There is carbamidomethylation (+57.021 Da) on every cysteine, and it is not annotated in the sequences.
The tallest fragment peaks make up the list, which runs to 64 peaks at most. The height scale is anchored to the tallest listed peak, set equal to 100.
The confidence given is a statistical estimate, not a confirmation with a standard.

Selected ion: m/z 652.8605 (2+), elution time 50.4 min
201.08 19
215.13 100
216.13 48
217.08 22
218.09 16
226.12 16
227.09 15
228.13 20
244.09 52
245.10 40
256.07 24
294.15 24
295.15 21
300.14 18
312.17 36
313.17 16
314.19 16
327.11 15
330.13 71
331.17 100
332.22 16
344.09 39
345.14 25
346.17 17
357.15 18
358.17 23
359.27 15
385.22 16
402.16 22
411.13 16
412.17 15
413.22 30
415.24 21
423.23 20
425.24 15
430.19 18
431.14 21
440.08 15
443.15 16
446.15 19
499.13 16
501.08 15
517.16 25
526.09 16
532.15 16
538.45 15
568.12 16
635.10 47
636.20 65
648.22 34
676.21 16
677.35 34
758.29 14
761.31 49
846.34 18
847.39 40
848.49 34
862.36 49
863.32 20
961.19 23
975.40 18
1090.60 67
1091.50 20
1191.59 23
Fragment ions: y3+ +IAK at 331.17, y4+ +D at 446.15, y5+ +A at 517.16, y6+ +M at 648.22, y7+ +L at 761.31, y8+ +T at 862.36, y9+ +L at 975.40, y10+ +D at 1090.60, y11+ +T at 1191.59, b2+ +IT at 215.13, b3+ +D at 330.13, b4+ +L at 443.15, y2-NH3+ at 201.08, y3-NH3+ at 314.19, b3-H2O+ at 312.17, b4-H2O+ at 425.24, b5-H2O+ at 526.09, a4+ at 415.24, y8+ M+1 at 863.32, y10+ M+1 at 1091.50
Ranking:
- ITDLTLMADIAK - confident, 99%
Mods: none
Molecular formula: C57H101N13O19S
Calculated mass: 1303.7057 Da
Precursor mass error: +0.5 ppm
Explained intensity: 41%
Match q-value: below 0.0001
From protein: Cystathionine gamma-lyase (mccB, O05394)
Species: Bacillus subtilis

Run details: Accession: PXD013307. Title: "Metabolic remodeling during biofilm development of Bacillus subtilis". Sampled organism(s): Bacillus subtilis subsp. subtilis NCIB 3610 = ATCC 6051 = DSM 10. The sample: strain: NCIB 3610; material: pellicle biofilm cells; time: 28 h. Enzyme used for proteolysis: trypsin. Acquired with HCD fragmentation. Expect fragment mass errors of up to 0.5 m/z.